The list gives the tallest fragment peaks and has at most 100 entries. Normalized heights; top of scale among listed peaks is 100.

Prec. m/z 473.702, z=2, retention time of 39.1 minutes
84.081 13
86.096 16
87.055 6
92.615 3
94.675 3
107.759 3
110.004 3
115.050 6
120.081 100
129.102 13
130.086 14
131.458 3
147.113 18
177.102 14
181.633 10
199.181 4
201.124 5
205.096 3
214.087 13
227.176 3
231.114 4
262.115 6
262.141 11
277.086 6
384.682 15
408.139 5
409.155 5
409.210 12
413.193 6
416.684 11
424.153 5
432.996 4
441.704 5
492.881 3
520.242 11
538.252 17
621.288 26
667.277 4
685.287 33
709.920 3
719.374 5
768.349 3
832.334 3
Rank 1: GGFM(+15.99)EFDK, 99%
Explained intensity: 78%
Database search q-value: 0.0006
Peak identities:
- 147.113: y1
- 262.141: y2
- 409.210: y3
- 538.252: y4
- 685.287: y5
- 416.684: y6^2
- 115.050: b2
- 262.115: b3
- 409.155: b4
- 129.102: y1-18
- 130.086: y1-17
- 520.242: y4-18
- 621.288: y5-64
- 667.277: y5-18
- 384.682: y6-64^2
- 87.055: a2
- 441.704: parent-64^2
- 177.102: internal GF-28
- 205.096: internal GF
- 277.086: internal M(+15.99)E
- 424.153: internal FM(+15.99)E
- 84.081: imm. K-17
- 120.081: imm. F

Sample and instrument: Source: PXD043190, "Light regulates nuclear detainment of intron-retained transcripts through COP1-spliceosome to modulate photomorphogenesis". Source organism: Arabidopsis thaliana. For digestion, trypsin was used. Measured on Orbitrap Fusion (HCD).